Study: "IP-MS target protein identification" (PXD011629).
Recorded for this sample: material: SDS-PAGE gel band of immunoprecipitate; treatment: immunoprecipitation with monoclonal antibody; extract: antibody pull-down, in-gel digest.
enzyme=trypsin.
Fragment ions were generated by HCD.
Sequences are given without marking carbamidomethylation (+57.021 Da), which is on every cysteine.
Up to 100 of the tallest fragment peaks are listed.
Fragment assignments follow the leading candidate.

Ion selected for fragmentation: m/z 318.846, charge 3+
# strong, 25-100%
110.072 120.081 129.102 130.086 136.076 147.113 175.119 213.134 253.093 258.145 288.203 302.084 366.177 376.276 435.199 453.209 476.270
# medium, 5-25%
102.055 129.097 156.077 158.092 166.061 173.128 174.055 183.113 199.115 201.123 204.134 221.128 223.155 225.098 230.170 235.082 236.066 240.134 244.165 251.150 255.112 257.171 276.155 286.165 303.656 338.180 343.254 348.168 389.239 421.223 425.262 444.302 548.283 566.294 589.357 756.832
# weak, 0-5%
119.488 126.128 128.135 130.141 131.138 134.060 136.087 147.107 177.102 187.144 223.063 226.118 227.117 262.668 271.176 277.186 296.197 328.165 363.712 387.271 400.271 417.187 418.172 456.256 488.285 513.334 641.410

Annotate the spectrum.
147.113: y1 +K
276.155: y2 +E
389.239: y3 +I
476.270: y4 +S
589.357: y5 +L
363.712: y6²⁺ +H
421.223: y7²⁺ +D
366.177: b3 +IDH
240.134: b4²⁺ +L
566.294: b5 +S
129.102: y1-H2O
130.086: y1-NH3
258.145: y2-H2O
348.168: b3-H2O
548.283: b5-H2O
201.123: a2
338.180: a3
453.209: int. DHLS
102.055: E immonium
110.072: H immonium

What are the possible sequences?
IDHLSIEK
Chance of being right: 0.99

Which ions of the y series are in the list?
y1, y2, y3, y4, y5, y6 and y7.

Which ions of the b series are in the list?
b3, b4 and b5.